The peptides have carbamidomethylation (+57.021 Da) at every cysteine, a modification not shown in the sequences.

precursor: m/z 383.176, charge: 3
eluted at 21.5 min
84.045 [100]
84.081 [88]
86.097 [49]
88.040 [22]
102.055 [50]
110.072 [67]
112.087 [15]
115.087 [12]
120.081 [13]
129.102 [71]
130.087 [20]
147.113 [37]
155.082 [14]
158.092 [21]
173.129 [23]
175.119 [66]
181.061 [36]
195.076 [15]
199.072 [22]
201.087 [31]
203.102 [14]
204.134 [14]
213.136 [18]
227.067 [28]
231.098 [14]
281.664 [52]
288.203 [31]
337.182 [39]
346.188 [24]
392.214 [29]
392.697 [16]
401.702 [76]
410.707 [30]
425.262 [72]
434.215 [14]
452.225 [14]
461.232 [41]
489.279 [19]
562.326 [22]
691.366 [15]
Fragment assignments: a1 at 84.045, immonium L/I at 86.097, immonium D at 88.040, immonium E at 102.055, immonium H at 110.072, immonium R-NH3 at 112.087, y1-NH3 at 158.092, y1 at 175.119, a2 at 199.072, int(TE-CO) at 203.102, y3++ at 213.136, b2 at 227.067, int(TE) at 231.098, y4++ at 281.664, y2 at 288.203, y5-H2O++ at 337.182, y5++ at 346.188, y6-H2O++ at 401.702, y6++ at 410.707, y3 at 425.262, y7-H2O++ at 452.225, y7++ at 461.232, y4 at 562.326, y5 at 691.366
Matches:
* (-18.01)-EDTEEHHLR: 0.70
Observed mass: 1146.506 Da

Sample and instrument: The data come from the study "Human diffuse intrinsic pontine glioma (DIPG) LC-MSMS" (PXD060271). The sample is from Homo sapiens. Whole cell lysates pulled down with anti-Flag affinity gel; eluates run on SDS-PAGE, Coomassie-stained, all bands excised and in-gel digested; LC-MS/MS on Q Exactive HF; proteins searched against human UniProt at 1% FDR. The proteins had been digested by trypsin. Note that the data were acquired on Q Exactive HF with HCD fragmentation.